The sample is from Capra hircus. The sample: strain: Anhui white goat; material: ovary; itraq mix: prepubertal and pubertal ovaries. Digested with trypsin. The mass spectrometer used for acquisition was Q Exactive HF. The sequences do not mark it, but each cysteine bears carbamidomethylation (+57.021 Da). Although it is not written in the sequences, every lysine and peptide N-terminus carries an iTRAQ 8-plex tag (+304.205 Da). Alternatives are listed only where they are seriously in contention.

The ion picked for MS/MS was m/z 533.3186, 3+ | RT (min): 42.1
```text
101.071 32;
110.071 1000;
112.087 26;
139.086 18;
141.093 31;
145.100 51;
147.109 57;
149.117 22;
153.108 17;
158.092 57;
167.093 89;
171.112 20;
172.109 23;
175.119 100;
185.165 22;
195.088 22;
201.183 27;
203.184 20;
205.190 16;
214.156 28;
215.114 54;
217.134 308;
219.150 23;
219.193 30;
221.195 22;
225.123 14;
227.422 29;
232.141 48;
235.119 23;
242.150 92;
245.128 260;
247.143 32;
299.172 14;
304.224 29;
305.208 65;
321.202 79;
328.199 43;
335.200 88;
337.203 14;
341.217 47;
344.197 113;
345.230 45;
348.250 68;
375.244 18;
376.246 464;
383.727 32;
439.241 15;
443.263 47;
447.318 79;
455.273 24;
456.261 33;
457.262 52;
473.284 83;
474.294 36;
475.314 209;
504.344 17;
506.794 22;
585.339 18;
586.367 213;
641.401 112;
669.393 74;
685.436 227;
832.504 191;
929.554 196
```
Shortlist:
- AVGHPFVIQLGR - 0.99
Theoretical neutral mass: 1596.9407 Da
Backbone bonds with an ion: 10 of 11
Neutral mass: 1596.934 Da
Ion assignments: imm. H at 110.07, b1 at 376.25, internal-PF-28 at 217.13, internal-PF at 245.13, y6 at 685.44, y5 at 586.37, b2 at 475.31, y8 at 929.55, y7 at 832.50, internal-PFV at 344.20, a4 at 641.40, y1 at 175.12, internal-IQ at 242.15, internal-GH-28 at 167.09, b4(2+) at 335.20, y4 at 473.28, a2 at 447.32, b4 at 669.39, a1 at 348.25, y1-17 at 158.09, y2-17 at 215.11, b6(2+) at 457.26, y2 at 232.14, internal-VIQ at 341.22, y3 at 345.23, y3-17 at 328.20, y4-17 at 456.26, internal-FV at 247.14, imm. Q at 101.07, b5(2+) at 383.73, internal-IQ-28 at 214.16, imm. R-17 at 112.09, y4-18 at 455.27, internal-HP at 235.12, internal-FV-28 at 219.15, internal-GH at 195.09, b7(2+) at 506.79, internal-LG at 171.11, internal-PFVIQ at 585.34, a3 at 504.34, internal-QLG at 299.17